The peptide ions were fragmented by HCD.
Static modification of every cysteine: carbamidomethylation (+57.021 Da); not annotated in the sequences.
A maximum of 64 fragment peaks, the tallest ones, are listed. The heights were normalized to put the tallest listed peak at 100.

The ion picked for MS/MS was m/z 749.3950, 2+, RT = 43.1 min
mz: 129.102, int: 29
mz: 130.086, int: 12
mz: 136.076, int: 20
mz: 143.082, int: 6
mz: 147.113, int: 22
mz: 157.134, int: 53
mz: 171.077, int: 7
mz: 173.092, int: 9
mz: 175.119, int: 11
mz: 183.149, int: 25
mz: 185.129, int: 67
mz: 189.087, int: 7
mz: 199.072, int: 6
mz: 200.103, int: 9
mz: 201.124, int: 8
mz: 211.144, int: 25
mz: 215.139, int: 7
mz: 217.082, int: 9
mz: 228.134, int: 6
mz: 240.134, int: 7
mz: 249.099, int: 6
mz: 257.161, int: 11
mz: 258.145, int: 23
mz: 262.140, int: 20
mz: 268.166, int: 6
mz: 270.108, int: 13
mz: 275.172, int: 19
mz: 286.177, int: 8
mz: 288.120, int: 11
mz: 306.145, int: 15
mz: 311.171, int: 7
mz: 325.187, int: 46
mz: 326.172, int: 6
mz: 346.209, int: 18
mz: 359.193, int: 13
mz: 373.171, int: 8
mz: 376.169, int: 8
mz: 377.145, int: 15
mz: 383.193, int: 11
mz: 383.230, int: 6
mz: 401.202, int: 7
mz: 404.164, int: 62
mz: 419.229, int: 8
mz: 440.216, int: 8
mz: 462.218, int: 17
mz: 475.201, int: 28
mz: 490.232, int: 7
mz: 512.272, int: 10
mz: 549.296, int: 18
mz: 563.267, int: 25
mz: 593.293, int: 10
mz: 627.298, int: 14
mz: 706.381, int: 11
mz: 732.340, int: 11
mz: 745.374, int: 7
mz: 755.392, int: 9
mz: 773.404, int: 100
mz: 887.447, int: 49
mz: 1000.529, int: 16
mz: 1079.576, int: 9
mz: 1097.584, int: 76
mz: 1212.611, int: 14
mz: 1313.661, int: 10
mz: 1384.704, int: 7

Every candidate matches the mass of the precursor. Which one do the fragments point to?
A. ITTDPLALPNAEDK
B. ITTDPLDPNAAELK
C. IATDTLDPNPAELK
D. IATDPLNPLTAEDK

D. b and y ions with a match: 5 for A, 3 for B, 9 for C and 15 for D.

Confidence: secure, 99%
Ion assignments: y1-18 (129.102); y1-17 (130.086); y1 (147.113); a2 (157.134); int(AT) (173.092); int(PL-28) (183.149); b2 (185.129); int(TD-28) (189.087); int(TD-18) (199.072); int(PL) (211.144); int(LT) (215.139); int(TD) (217.082); int(LN) (228.134); y2 (262.140); b3-18 (268.166); int(ATD-18) (270.108); b3 (286.177); int(ATD) (288.120); int(PLN) (325.187); int(DPL) (326.172); y3-18 (373.171); b4-18 (383.193); int(PLTA) (383.230); b4 (401.202); int(DPLN) (440.216); y4 (462.218); int(PLTAE) (512.272); y10(2+) (549.296); y5 (563.267); int(PLTAED) (627.298); y7-18 (755.392); y7 (773.404); y8 (887.447); y9 (1000.529); y10-18 (1079.576); y10 (1097.584); y11 (1212.611); y12 (1313.661); y13 (1384.704)